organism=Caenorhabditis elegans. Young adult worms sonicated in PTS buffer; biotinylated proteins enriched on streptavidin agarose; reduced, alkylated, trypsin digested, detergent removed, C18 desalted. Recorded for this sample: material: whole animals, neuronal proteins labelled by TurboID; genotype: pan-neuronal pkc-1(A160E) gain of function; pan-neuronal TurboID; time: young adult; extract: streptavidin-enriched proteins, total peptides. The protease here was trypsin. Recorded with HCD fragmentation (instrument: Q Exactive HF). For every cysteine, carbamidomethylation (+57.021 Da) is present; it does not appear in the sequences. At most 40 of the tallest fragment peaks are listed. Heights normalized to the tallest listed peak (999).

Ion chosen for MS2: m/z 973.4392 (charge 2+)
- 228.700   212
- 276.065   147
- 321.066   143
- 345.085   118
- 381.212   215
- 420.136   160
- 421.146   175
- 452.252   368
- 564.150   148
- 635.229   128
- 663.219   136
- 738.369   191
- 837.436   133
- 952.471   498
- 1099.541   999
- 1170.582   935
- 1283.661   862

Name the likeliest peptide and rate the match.
GADCCVLAFDVTNAASFK - 99%

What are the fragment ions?
y3: 381.212
y4: 452.252
y7: 738.369
y8: 837.436
y9: 952.471
y10: 1099.541
y11: 1170.582
y12: 1283.661
b5: 564.150
b6: 663.219
a6: 635.229
int. DC: 276.065
int. CC: 321.066
int. CCV: 420.136

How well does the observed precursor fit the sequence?
The error is -3.7 ppm relative to the theoretical m/z of 973.4428.